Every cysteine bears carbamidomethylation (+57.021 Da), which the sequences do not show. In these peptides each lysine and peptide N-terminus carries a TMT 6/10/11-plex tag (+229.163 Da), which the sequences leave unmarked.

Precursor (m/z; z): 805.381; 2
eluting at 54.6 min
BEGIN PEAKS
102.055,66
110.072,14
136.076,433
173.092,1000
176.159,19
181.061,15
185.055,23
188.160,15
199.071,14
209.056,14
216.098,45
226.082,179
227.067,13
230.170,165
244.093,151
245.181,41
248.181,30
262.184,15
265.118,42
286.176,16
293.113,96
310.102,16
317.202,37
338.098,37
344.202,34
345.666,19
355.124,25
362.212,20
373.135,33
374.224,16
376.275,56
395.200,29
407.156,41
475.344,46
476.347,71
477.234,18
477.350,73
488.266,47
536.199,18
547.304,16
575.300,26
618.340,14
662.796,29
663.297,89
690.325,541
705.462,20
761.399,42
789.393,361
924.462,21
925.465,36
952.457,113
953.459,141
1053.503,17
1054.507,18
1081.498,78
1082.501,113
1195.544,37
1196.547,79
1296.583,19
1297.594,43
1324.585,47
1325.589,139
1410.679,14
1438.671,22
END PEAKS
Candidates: {"SGNSDVYENEIPG": 0.99}
Chemical formula: C65[13C]4H105N16[15N]O27
Theoretical neutral mass: 1608.7470 Da
Matched intensity: 73%
Backbone bonds with an ion: 11 of 12
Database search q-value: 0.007
Observed mass: 1608.747 Da
Specificity: one end was not made by the enzyme
Order not fixed by the main ion series: P12-G13
Peaks accounted for: 102.055 imm. E | 136.076 imm. Y | 173.092 y2 | 216.098 int(EN-28) | 226.082 int(EN-18) | 230.170 cleaved tag | 244.093 int(EN) | 265.118 int(YE-28) | 286.176 y3 | 293.113 int(YE) | 317.202 b1 | 355.124 int(ENE-18) | 373.135 int(ENE) | 374.224 b2 | 407.156 int(YEN) | 488.266 b3 | 536.199 int(YENE) | 547.304 a4 | 575.300 b4 | 690.325 b5 | 761.399 a6 | 789.393 b6 | 924.462 a7 | 952.457 b7 | 1053.503 a8 | 1054.507 a8 isotope | 1081.498 b8 | 1195.544 b9 | 1296.583 a10 | 1324.585 b10

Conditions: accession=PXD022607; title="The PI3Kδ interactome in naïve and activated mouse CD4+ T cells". The analysed material came from Mus musculus. Conditions of this sample: material: CD4+ T cell blasts; extract: streptavidin affinity purification; mixed: p110δ-AviTag vs control pull-down, unstimulated vs TCR-stimulated. Digest: trypsin. The spectra come from Q Exactive Plus, and fragmentation was by HCD.